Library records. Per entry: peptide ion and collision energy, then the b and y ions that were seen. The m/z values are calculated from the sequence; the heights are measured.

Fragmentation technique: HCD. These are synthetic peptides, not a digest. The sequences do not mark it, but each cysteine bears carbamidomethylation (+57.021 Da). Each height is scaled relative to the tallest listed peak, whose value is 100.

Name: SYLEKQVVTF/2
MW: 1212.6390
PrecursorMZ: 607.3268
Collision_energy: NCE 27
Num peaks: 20
166.086 44 y1
251.103 29 b2
267.134 100 y2
364.187 9 b3
366.202 4 y3
375.195 3 b6++
424.729 5 b7++
474.263 3 b8++
482.279 3 y8++
493.229 8 b4
524.787 16 b9++
593.329 2 y5
621.324 5 b5
721.424 9 y6
749.383 17 b6
848.451 47 b7
850.467 16 y7
947.520 61 b8
963.551 23 y8
1048.567 14 b9

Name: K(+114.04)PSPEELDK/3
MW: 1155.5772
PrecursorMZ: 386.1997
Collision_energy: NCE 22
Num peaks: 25
147.113 16 y1
170.603 2 b2++
188.116 2 y3++
214.119 10 b3++
252.637 1 y4++
262.140 21 y2
262.645 11 b4++
327.166 14 b5++
340.198 83 b2
365.685 100 y6++
375.224 40 y3
391.688 9 b6++
409.201 24 y7++
427.230 65 b3
448.230 1 b7++
457.727 17 y8++
504.266 75 y4
505.743 1 b8++
524.283 11 b4
633.309 27 y5
653.325 19 b5
730.362 47 y6
782.368 5 b6
817.394 21 y7
914.447 1 y8

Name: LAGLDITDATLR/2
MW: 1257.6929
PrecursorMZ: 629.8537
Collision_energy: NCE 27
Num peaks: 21
175.119 6 y1
185.128 34 b2
242.150 50 b3
288.203 4 y2
355.234 12 b4
389.251 5 y3
460.288 13 y4
470.261 27 b5
509.282 2 y9++
537.793 4 y10++
573.312 10 y11++
575.315 25 y5
583.345 7 b6
676.362 94 y6
684.393 1 b7
789.446 43 y7
799.420 1 b8
904.473 100 y8
1017.557 10 y9
1074.579 57 y10
1145.616 11 y11